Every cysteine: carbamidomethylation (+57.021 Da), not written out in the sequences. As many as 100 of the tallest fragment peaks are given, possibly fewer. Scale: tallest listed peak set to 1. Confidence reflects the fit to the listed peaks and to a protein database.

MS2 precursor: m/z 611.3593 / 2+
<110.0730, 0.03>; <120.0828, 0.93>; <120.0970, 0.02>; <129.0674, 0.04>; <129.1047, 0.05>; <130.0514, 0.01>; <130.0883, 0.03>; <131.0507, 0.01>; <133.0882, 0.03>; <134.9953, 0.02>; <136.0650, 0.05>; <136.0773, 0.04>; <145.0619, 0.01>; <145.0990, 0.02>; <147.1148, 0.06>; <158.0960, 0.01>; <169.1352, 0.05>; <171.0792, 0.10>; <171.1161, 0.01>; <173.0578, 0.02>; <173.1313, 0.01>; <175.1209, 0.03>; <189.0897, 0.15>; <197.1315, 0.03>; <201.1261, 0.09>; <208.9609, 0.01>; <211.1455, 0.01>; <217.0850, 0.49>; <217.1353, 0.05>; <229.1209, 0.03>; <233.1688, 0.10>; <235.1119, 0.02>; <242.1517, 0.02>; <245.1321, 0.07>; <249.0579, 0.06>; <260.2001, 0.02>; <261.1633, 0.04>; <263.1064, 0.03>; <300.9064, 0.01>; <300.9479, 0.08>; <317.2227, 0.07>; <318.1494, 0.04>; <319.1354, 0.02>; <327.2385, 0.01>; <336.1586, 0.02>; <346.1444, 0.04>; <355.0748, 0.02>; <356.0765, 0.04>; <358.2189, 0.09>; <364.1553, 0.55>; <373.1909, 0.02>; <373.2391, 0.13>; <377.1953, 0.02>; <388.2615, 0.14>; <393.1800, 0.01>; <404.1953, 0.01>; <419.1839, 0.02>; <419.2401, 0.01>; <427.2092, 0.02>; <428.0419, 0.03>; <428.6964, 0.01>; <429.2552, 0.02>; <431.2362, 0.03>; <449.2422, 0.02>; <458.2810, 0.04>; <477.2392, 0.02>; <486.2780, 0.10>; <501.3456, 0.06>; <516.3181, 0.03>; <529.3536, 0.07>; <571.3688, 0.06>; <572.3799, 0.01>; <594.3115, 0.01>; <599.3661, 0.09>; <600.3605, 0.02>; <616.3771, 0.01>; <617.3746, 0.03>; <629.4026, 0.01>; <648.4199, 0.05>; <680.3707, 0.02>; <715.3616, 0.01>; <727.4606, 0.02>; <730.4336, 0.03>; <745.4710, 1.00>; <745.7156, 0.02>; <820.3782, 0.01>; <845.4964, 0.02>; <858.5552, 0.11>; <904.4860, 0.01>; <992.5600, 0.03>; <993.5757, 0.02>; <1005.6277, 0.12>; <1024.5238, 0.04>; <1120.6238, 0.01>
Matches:
  TDFLPFIAGIK, probability 99%
PTMs: none; Chemical formula: C60H92N12O15; Precursor neutral mass: 1220.704 Da; Order not fixed by the main ion series: T1-D2
Annotated peaks:
- 147.1148: y1
- 260.2001: y2
- 317.2227: y3
- 388.2615: y4
- 501.3456: y5
- 648.4199: y6
- 745.4710: y7
- 373.2391: y7 2+
- 858.5552: y8
- 1005.6277: y9
- 217.0850: b2
- 364.1553: b3
- 477.2392: b4
- 129.1047: y1-H2O
- 130.0883: y1-NH3
- 346.1444: b3-H2O
- 189.0897: a2
- 336.1586: a3
- 449.2422: a4
- 129.0674: AG internal
- 171.1161: GI internal
- 211.1455: LP internal
- 217.1353: PF-CO internal
- 233.1688: FL-CO internal
- 235.1119: DF-CO internal
- 242.1517: IAG internal
- 245.1321: PF internal
- 261.1633: FL internal
- 263.1064: DF internal
- 358.2189: FLP internal
- 429.2552: PFIA internal
- 486.2780: PFIAG internal
- 599.3661: PFIAGI internal
- 120.0828: F immonium

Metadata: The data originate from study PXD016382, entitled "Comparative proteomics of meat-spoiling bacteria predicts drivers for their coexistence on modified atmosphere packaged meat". Recorded for this sample: material: bacterial cells; medium: meat simulation medium; time: exponential growth phase. Proteins were subjected to digestion with trypsin. The measurements used Q Exactive HF-X as the mass spectrometer and HCD for fragmentation.